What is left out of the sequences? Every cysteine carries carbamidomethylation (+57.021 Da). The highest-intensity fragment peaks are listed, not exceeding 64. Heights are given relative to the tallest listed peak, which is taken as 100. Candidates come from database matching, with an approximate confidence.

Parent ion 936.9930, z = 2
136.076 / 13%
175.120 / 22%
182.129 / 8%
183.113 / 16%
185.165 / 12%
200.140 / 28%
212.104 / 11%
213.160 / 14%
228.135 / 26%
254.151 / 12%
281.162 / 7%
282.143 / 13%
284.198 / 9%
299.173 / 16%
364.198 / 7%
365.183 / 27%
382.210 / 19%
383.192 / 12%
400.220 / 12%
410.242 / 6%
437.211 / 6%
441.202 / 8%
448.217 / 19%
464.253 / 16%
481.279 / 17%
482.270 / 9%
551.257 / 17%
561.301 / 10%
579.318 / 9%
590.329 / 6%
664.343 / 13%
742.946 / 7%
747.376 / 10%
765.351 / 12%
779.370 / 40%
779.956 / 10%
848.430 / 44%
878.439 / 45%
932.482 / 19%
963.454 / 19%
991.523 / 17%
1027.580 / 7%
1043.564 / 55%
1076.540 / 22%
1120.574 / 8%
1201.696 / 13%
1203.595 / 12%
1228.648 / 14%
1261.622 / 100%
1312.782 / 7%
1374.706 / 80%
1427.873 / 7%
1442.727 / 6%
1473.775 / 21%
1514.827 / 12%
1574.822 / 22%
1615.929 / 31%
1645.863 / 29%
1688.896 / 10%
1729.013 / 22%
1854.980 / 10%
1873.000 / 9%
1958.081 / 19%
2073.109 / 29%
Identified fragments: y11 = 1261.622, y12 = 1374.706, y7 = 848.430, y15 = 1645.863, a2 = 200.140, b2 = 228.135, y14 = 1574.822, y1 = 175.120, y9 = 1076.540, y13 = 1473.775, y4 = 448.217, y8 = 963.454, b4-H2O = 382.210, b5-H2O = 481.279, b3 = 299.173, VI internal = 213.160, b3-NH3 = 282.143, VI-CO internal = 185.165, b4-NH3 = 383.192, b4 = 400.220, y5 = 561.301, y6 = 747.376, p = 1873.000, b3-H2O = 281.162
Top hit: QVATVIGQLDTWIGTDR
ID confidence: firm
Other contenders: none in contention
PTMs: none
Formula: C82H133N23O27
Backbone bonds with an ion: 12 of 16
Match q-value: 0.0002
Organism: Streptomyces rimosus
Observed mass: 1871.971 Da

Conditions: Taxonomy: Streptomyces rimosus subsp. rimosus. Sample details: material: cells. Protease used: trypsin. Which instrument? Q Exactive HF. Fragment m/z values are singly charged equivalents where a charge could be assigned, and as recorded otherwise.